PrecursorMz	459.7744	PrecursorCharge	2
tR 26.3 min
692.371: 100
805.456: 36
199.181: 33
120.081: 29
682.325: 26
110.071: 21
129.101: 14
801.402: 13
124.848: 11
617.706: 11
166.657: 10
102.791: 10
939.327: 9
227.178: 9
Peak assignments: {"imm F": 120.081, "a2": 199.181, "b2": 227.178, "y6": 692.371, "y7": 805.456}
Candidates, best first:
1. IIGAEFIR, probable, 90%
Modifications: none; Precursor error: +0.9 ppm; Share of listed intensity explained: 62%; Cleavages seen: 2 of 7; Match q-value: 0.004; Protein: GMP synthase (glutamine-hydrolyzing) (CPZ25_011430, A0A4V1GM36); Taxon: Eubacterium maltosivorans

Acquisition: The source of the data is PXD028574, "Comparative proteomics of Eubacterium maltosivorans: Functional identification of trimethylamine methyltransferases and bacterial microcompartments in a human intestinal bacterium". The sample was sourced from Eubacterium maltosivorans. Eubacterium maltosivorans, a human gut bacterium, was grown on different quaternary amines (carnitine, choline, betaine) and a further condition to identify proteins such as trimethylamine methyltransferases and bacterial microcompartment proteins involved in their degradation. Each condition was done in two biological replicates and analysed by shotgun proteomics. The sample: material: cells; medium: basal medium with 2.5 g/L peptone and 2.5 g/L yeast extract; time: late exponential phase. Proteins were proteolysed with trypsin. Acquisition details: instrument Orbitrap Exploris 480, fragmentation HCD.